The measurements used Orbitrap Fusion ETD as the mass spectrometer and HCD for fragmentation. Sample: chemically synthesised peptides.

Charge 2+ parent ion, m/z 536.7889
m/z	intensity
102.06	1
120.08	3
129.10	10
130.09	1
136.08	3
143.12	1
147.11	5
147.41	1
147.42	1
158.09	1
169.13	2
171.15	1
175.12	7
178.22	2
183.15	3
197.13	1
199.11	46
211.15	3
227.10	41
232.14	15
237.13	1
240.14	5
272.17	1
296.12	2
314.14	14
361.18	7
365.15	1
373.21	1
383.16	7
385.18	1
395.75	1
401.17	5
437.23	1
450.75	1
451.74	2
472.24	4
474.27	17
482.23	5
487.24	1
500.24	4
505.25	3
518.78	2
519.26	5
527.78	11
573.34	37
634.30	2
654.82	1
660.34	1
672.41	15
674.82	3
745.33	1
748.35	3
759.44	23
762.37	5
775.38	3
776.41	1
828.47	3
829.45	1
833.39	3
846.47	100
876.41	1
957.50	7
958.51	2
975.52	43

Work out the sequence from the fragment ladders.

The neutral mass of the precursor (m/z 536.7889, 2+) is 1071.563 Da.

The y series is read from the C-terminus and starts from water plus a proton (19.018):
y1 175.12: +156.10 = R
y2 232.14: +57.02 = G
y3 361.18: +129.04 = E
y4 474.27: +113.09 = L/I
y5 573.34: +99.07 = V
y6 672.41: +99.07 = V
y7 759.44: +87.03 = S
y8 846.47: +87.03 = S
y9 975.52: +129.05 = E
From the end of the y ladder to the whole peptide (MH+): 97.05 = P

For the b series, read from the N-terminus and start from a proton (1.007):
b2 227.10: +226.09 = a gap consistent with E + P
b3 314.14: +87.04 = S
b4 401.17: +87.03 = S
b5 500.24: +99.07 = V

The matching sequence is PESSVVLEGR, which has a calculated mass of 1071.556 Da. These steps cannot tell L from I.

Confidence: 0.99
Assigned peaks:
mz,ion
102.06,E immonium
158.09,y1-NH3
175.12,y1
199.11,a2
227.10,b2
232.14,y2
296.12,b3-H2O
314.14,b3
361.18,y3
373.21,int(SSVV)
383.16,b4-H2O
401.17,b4
472.24,a5
474.27,y4
482.23,b5-H2O
500.24,b5
527.78,prec-H2O 2+
573.34,y5
672.41,y6
759.44,y7
829.45,y8-NH3
846.47,y8
975.52,y9